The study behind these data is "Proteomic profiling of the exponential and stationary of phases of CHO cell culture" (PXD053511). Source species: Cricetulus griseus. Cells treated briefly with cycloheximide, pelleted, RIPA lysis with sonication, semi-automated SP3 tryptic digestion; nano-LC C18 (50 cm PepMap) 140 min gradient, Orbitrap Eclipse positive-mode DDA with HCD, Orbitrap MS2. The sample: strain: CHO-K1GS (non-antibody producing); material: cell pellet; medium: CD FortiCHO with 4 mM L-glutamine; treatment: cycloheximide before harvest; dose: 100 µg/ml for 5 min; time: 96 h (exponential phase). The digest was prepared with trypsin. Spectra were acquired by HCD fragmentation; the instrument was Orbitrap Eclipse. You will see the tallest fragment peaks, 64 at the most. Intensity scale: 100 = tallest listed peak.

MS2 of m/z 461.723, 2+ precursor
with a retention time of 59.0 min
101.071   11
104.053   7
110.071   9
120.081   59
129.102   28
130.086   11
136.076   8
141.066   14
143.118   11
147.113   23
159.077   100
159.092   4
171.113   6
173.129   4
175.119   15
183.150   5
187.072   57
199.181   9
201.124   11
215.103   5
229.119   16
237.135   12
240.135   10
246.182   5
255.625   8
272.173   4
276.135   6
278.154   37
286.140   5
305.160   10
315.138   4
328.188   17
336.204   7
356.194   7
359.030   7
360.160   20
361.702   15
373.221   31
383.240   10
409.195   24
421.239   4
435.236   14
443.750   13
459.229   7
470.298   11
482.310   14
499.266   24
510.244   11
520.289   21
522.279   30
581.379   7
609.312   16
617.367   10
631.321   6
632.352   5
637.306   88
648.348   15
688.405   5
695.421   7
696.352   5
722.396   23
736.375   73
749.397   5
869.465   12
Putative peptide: DAVDLMMK
Certainty: confident
Chemical formula: C38H67N9O13S2
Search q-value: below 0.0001
Precursor neutral mass: 921.431 Da
Ion assignments: 159.077 = a2 | 637.306 = y5 | 736.375 = y6 | 187.072 = b2 | 278.154 = y2 | 522.279 = y4 | 129.102 = y1-H2O | 409.195 = y3 | 147.113 = y1 | 360.160 = int(DLM) | 328.188 = int(VDL) | 229.119 = int(DL) | 201.124 = int(DL-CO) | 130.086 = y1-NH3 | 143.118 = int(AV-CO) | 459.229 = int(VDLM) | 104.053 = imm M | 171.113 = int(AV) | 215.103 = int(VD) | 286.140 = b3
Likely interfering peptide: TRHDVLFQVTQFPTR/4 at m/z 462.00, with 175.119 = y1 | 373.221 = y3 | 510.244 = b4 | 520.289 = y4 | 609.312 = b5 | 648.348 = y5 | 722.396 = b6 | 749.397 = y6 | 869.465 = b7